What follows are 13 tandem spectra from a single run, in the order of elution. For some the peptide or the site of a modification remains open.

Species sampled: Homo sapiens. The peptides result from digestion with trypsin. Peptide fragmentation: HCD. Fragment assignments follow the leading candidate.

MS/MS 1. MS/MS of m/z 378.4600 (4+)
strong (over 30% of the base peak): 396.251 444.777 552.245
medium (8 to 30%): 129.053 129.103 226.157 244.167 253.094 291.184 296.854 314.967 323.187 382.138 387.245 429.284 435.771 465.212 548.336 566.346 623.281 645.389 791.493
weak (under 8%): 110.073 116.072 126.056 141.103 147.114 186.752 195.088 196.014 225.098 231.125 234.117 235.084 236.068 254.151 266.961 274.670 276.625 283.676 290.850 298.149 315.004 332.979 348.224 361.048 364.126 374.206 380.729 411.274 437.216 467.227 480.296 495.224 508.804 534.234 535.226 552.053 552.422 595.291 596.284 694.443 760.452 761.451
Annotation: 110.073 [imm(H)], 129.103 [y1-H2O], 147.114 [y1], 195.088 [int HG], 225.098 [a2], 226.157 [y2-H2O], 235.084 [b2-H2O], 244.167 [y2], 253.094 [b2], 276.625 [b5^2], 283.676 [y5^2], 296.854 [y8^3], 323.187 [int KHG], 364.126 [b3-H2O], 374.206 [precursor-NH3^4], 382.138 [b3], 396.251 [y7^2], 411.274 [y4-H2O], 429.284 [y4], 437.216 [int HELG], 444.777 [y8^2], 467.227 [a4], 480.296 [y9^2], 495.224 [b4], 508.804 [y10^2], 534.234 [b5-H2O], 548.336 [int PKHGK], 552.245 [b5], 566.346 [y5], 595.291 [a6], 623.281 [b6], 645.389 [int PPKHGK], 694.443 [y6], 791.493 [y7]
Possible peptides:
1. DHELGAPPKHGKPK: 0.99
Error: +3.8 ppm

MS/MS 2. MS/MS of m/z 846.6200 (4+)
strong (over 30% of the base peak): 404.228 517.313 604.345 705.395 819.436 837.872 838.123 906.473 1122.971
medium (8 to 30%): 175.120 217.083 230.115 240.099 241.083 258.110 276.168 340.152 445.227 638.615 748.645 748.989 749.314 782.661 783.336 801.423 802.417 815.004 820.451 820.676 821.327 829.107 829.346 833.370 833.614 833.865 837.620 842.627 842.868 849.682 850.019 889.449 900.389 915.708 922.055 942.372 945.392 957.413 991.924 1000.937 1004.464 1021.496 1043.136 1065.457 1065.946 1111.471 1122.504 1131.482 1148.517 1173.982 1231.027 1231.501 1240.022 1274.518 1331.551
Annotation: 175.120 [y1], 217.083 [int ES], 230.115 [a2], 240.099 [b2-H2O], 241.083 [b2-NH3], 258.110 [b2], 276.168 [y2], 340.152 [b3-NH3], 404.228 [y3], 445.227 [y8-NH3^2], 517.313 [y4], 604.345 [y5], 705.395 [y6], 801.423 [y7-H2O], 802.417 [y7-NH3], 819.436 [y7], 842.868 [b14-H2O^2], 889.449 [y8-NH3], 906.473 [y8], 942.372 [b8-H2O], 957.413 [b16-NH3^2], 1000.937 [b17-NH3^2], 1004.464 [y9-NH3], 1021.496 [y9], 1065.457 [b18-NH3^2], 1122.971 [b19-NH3^2], 1131.482 [b19^2], 1148.517 [y20^2], 1274.518 [b22-NH3^2], 1331.551 [b23-NH3^2]
Possible peptides:
1. QEVESEEEKPDRMDIDSEDTDSNTSLQTR: 0.90
Error: -2.4 ppm

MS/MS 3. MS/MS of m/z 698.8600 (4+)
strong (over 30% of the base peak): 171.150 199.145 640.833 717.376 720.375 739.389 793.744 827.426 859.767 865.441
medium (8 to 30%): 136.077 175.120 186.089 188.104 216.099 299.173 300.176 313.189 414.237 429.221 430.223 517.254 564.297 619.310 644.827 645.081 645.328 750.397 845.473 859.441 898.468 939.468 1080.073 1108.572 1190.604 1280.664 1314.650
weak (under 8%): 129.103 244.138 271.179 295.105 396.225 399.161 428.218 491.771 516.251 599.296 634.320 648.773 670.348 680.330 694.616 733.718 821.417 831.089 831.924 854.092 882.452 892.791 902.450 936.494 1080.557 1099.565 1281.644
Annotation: 136.077 [imm(Y)], 171.150 [a2], 175.120 [y1], 188.104 [int NT-CO], 199.145 [b2], 216.099 [int NT], 271.179 [y2-NH3], 313.189 [b3], 396.225 [b4-H2O], 414.237 [b4], 491.771 [y8^2], 564.297 [int PGSGHK], 634.320 [b6], 640.833 [y12^2], 694.616 [precursor-NH3^4], 717.376 [y6], 720.375 [y20^3], 739.389 [y21^3], 793.744 [y22^3], 827.426 [y23^3], 845.473 [y7], 859.441 [b8], 865.441 [y24^3], 898.468 [y25^3], 1080.073 [y20^2], 1099.565 [b10-NH3], 1108.572 [y21^2], 1280.664 [y12]
Possible peptides:
1. VVNTYGPQTRPEGIPGSGHKPNSMLR: 0.90
Error: -2.8 ppm

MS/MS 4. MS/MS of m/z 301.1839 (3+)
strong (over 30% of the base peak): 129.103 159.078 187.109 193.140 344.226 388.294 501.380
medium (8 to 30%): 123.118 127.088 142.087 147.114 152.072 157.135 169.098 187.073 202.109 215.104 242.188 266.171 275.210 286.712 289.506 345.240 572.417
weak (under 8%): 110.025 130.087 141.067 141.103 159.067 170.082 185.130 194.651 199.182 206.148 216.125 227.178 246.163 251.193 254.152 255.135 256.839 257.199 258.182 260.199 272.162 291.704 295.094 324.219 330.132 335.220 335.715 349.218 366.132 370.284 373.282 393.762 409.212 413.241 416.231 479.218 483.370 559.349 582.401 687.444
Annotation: 129.103 [y1-H2O], 130.087 [y1-NH3], 147.114 [y1], 157.135 [int AL-CO], 159.078 [int DA-CO], 185.130 [int AL], 187.073 [int DA], 187.109 [a2], 194.651 [y3^2], 199.182 [int LL-CO], 215.104 [b2], 227.178 [int LL], 242.188 [int LK], 251.193 [y4^2], 257.199 [y2-H2O], 258.182 [y2-NH3], 275.210 [y2], 286.712 [y5^2], 330.132 [b3], 335.220 [y6-H2O^2], 335.715 [y6-NH3^2], 344.226 [y6^2], 370.284 [y3-H2O], 388.294 [y3], 393.762 [y7^2], 413.241 [int DALL], 483.370 [y4-H2O], 501.380 [y4], 572.417 [y5], 687.444 [y6]
Possible peptides:
1. DVDALLKK: 0.99
Error: +2.0 ppm

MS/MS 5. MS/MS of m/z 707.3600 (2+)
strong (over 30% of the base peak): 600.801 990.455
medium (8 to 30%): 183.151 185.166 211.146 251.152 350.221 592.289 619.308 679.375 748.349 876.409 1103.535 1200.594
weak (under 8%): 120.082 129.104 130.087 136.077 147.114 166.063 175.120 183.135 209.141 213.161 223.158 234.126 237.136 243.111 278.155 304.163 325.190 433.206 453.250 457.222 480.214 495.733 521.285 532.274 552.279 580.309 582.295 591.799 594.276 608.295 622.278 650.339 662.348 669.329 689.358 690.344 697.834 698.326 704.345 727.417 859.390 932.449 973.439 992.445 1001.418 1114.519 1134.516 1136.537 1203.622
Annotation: 175.120 [y1], 183.151 [int PL-CO], 185.166 [a2], 211.146 [int PL], 213.161 [b2], 243.111 [int NQ], 304.163 [y2], 325.190 [int PLN], 433.206 [y3], 453.250 [int PLNQ], 495.733 [y8^2], 532.274 [y4], 552.279 [y9^2], 582.295 [int PLNQE], 591.799 [y10-H2O^2], 592.289 [y10-NH3^2], 600.801 [y10^2], 619.308 [y5], 650.339 [y11^2], 669.329 [int PLNQES], 748.349 [y6], 859.390 [y7-NH3], 876.409 [y7], 990.455 [y8], 1103.535 [y9], 1200.594 [y10]
Possible peptides:
1. LVPLNQESVEER as its M+1 isotope: 0.90

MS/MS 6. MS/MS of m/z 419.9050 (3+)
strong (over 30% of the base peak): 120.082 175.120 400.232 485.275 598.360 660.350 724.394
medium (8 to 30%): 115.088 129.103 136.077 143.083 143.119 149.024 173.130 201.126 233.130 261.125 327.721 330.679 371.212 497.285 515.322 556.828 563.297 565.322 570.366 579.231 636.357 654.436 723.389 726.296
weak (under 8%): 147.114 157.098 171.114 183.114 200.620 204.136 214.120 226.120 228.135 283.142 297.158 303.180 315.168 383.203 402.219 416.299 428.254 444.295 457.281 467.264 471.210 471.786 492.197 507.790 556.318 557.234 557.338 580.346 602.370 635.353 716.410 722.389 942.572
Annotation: 136.077 [imm(Y)], 143.119 [int IG-CO], 171.114 [int IG], 175.120 [y1], 183.114 [b2-NH3], 200.620 [y3^2], 226.120 [int PQ], 233.130 [int PY-CO], 261.125 [int PY], 297.158 [b3-H2O], 303.180 [y2], 315.168 [b3], 330.679 [y5^2], 383.203 [y3-NH3], 400.232 [y3], 428.254 [b4], 457.281 [a5], 467.264 [b5-H2O], 485.275 [b5], 563.297 [y4], 570.366 [a6], 580.346 [b6-H2O], 598.360 [b6], 660.350 [y5]
Possible peptides:
1. KADIGLPYPQR: 0.99
Error: +4.3 ppm

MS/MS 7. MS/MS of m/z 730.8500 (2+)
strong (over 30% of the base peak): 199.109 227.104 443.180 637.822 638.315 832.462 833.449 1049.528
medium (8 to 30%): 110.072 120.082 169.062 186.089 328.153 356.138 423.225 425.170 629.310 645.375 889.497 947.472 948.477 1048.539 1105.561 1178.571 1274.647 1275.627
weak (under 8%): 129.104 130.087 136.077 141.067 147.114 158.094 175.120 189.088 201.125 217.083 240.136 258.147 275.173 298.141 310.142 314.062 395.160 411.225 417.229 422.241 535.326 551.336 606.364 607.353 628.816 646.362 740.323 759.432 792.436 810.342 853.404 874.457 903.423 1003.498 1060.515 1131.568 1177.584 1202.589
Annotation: 120.082 [imm(F)], 129.104 [y1-H2O], 130.087 [y1-NH3], 147.114 [y1], 158.094 [a2], 169.062 [b2-NH3], 186.089 [b2], 189.088 [int TD-CO], 199.109 [int PE-CO], 217.083 [int TD], 227.104 [int PE], 258.147 [y2-H2O], 298.141 [int PEA], 310.142 [int PET-H2O], 328.153 [int PET], 395.160 [b4-NH3], 411.225 [int PEAL], 417.229 [y7^2], 423.225 [y3], 443.180 [int PETD], 607.353 [y5], 629.310 [y11-H2O^2], 638.315 [y11^2], 833.449 [y7], 948.477 [y8], 1049.528 [y9], 1178.571 [y10], 1275.627 [y11]
Possible peptides:
1. ANPETDPEALFQ(+0.98)K: 0.90
2. AN(+0.98)PETDPEALFQK: 0.05
The site of the modification is ambiguous.
Error: +1.6 ppm

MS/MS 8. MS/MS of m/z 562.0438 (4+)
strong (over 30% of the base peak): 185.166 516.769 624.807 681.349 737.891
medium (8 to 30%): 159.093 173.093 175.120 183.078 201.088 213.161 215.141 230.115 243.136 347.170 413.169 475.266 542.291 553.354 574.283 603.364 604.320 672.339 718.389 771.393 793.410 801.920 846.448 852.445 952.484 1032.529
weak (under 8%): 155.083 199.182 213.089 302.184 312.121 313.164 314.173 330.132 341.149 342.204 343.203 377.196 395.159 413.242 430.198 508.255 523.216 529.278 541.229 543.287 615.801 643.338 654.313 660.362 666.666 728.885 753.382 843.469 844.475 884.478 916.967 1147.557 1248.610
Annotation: 159.093 [y4^3], 173.093 [int EA-CO], 175.120 [y1], 183.078 [int EA-H2O], 185.166 [a2], 201.088 [int EA], 213.161 [b2], 215.141 [int LT], 230.115 [int TQ], 243.136 [int LE], 302.184 [y5^2], 312.121 [int EAE-H2O], 314.173 [int LEA], 330.132 [int EAE], 342.204 [b3], 343.203 [int TQI], 347.170 [y3], 413.242 [b4], 430.198 [int AETQ], 475.266 [y4], 508.255 [y8-NH3^2], 516.769 [y8^2], 542.291 [b5], 574.283 [y9^2], 603.364 [y5], 615.801 [y10-H2O^2], 624.807 [y10^2], 643.338 [b6], 672.339 [y11-H2O^2], 681.349 [y11^2], 718.389 [y6], 728.885 [y12-H2O^2], 737.891 [y12^2], 753.382 [b7-H2O], 771.393 [b7], 793.410 [y13-NH3^2], 801.920 [y13^2], 846.448 [y7], 852.445 [y14^2], 884.478 [b8], 916.967 [y15^2], 952.484 [y16^2], 1032.529 [y8], 1147.557 [y9], 1248.610 [y10]
Possible peptides:
1. VLEAETQILTDWQDKKGDR: 0.99
Error: +3.3 ppm

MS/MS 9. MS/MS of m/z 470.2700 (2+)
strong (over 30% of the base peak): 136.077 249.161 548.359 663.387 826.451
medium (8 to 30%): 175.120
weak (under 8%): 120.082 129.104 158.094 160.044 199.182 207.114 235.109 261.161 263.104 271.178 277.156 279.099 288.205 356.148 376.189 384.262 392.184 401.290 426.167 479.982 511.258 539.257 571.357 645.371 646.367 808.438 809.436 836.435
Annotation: 120.082 [imm(F)], 136.077 [imm(Y)], 158.094 [y1-NH3], 175.120 [y1], 235.109 [int DF-CO], 249.161 [a2], 261.161 [int FL], 263.104 [int DF], 271.178 [y2-NH3], 277.156 [b2], 279.099 [int YD], 288.205 [y2], 376.189 [int DFL], 384.262 [y3-NH3], 392.184 [b3], 401.290 [y3], 426.167 [int YDF], 511.258 [a4], 539.257 [b4], 548.359 [y4], 645.371 [y5-H2O], 663.387 [y5], 808.438 [y6-H2O], 826.451 [y6]
Possible peptides:
1. IYDFLIR: 0.99
Error: +3.1 ppm

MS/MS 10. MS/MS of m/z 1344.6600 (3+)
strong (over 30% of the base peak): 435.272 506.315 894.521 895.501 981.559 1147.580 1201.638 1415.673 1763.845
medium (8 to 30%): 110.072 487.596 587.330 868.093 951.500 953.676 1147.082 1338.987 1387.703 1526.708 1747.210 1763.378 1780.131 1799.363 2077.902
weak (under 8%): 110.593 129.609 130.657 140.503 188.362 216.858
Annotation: 110.072 [imm(H)], 435.272 [b4], 506.315 [b5], 587.330 [y5], 894.521 [y8], 951.500 [b17^2], 981.559 [y9], 1147.082 [b20^2], 1147.580 [b20^2 isotope], 1201.638 [y11], 1387.703 [y13], 1415.673 [b25^2]
Possible peptides:
1. ALIHAPPQRPQDDYSVLFEDTSYADGYSPPLNVAQR as its M+1 isotope: 0.55
2. ALIHAPPQRPQ(+0.98)DDYSVLFEDTSYADGYSPPLNVAQR: 0.15
3. ALIHAPPQ(+0.98)RPQDDYSVLFEDTSYADGYSPPLNVAQR: 0.15

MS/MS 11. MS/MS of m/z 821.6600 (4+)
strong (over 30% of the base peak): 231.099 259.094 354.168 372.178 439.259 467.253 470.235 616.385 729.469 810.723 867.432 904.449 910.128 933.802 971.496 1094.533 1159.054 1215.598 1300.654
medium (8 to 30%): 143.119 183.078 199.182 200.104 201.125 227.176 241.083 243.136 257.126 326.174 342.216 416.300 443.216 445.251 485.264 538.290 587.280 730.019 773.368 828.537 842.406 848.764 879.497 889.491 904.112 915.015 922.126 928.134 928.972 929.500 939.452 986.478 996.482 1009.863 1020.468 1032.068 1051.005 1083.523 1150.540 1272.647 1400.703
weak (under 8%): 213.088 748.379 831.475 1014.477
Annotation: 199.182 [int LI-CO], 200.104 [int AQ], 227.176 [int LI], 231.099 [a2], 241.083 [b2-H2O], 243.136 [int EL], 257.126 [int AQG], 259.094 [b2], 354.168 [b3-H2O], 372.178 [b3], 416.300 [y3], 467.253 [b4-H2O], 485.264 [b4], 538.290 [b5-H2O], 616.385 [y5], 729.469 [y6], 730.019 [y19^3], 810.723 [y21^3], 828.537 [y7], 842.406 [y15-NH3^2], 867.432 [y23^3], 910.128 [y24^3], 928.972 [y16^2], 933.802 [y25^3], 971.496 [y26^3], 986.478 [y17^2], 1051.005 [y18^2], 1094.533 [y19^2], 1150.540 [y20-NH3^2], 1159.054 [y20^2], 1215.598 [y21^2], 1300.654 [y23^2]
Possible peptides:
1. EELIAQGLLESEDRPAEDSEDEVLAELRK: 0.99
Error: +0.2 ppm

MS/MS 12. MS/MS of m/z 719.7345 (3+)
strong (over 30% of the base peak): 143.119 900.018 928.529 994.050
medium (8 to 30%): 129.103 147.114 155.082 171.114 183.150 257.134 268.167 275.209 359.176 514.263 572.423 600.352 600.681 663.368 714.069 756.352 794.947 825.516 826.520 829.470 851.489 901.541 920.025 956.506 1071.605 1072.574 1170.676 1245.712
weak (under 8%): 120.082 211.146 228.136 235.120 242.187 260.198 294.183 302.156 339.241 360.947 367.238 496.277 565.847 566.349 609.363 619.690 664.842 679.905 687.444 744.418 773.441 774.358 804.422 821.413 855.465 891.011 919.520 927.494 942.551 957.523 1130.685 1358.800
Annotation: 129.103 [y1-H2O], 143.119 [a2], 147.114 [y1], 155.082 [int GP], 171.114 [b2], 183.150 [int PL-CO], 211.146 [int PL], 242.187 [int LK], 268.167 [int GPL], 275.209 [y2], 302.156 [b3], 359.176 [b4], 565.847 [y10^2], 566.349 [y10^2 isotope], 679.905 [y12^2], 687.444 [y6], 714.069 [precursor-NH3^3], 744.418 [y13^2], 794.947 [y14^2], 851.489 [y15^2], 891.011 [y16-H2O^2], 900.018 [y16^2], 901.541 [y8], 919.520 [y17-H2O^2], 920.025 [y17-H2O^2 isotope], 928.529 [y17^2], 994.050 [y18^2], 1130.685 [y10], 1245.712 [y11], 1358.800 [y12]
Possible peptides:
1. GLMGPLTELDTKDVDALLKK: 0.99
Error: +2.5 ppm

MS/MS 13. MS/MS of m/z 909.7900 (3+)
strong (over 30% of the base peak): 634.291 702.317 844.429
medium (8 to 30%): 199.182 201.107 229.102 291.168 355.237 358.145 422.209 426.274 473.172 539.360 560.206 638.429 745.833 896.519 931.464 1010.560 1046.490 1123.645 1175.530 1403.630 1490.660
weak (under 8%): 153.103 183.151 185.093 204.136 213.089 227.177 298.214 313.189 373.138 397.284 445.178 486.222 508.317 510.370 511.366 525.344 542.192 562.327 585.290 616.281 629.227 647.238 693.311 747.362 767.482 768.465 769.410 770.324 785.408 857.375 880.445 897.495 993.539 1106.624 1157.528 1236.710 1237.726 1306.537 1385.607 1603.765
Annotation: 185.093 [int SP], 199.182 [a2], 201.107 [int PM-CO], 204.136 [y2], 213.089 [int PD], 227.177 [b2], 229.102 [int PM], 291.168 [y3], 313.189 [int LQA], 355.237 [b3], 358.145 [int PME], 373.138 [int EEN], 422.209 [y4], 426.274 [b4], 445.178 [int SPME], 473.172 [int PMED], 486.222 [int EENI], 511.366 [a5], 539.360 [b5], 560.206 [int PMEDS], 616.281 [y6-H2O], 634.291 [y6], 638.429 [b6], 693.311 [y13-H2O^2], 702.317 [y13^2], 745.833 [y14^2], 844.429 [y8], 896.519 [b8], 931.464 [y9], 993.539 [b9-NH3], 1010.560 [b9], 1046.490 [y10], 1106.624 [b10-NH3], 1123.645 [b10], 1157.528 [y11-H2O], 1175.530 [y11], 1385.607 [y13-H2O], 1403.630 [y13], 1490.660 [y14]
Possible peptides:
1. LLQALVEENIISPMEDSPIPDMSGK as its M+1 isotope: 0.90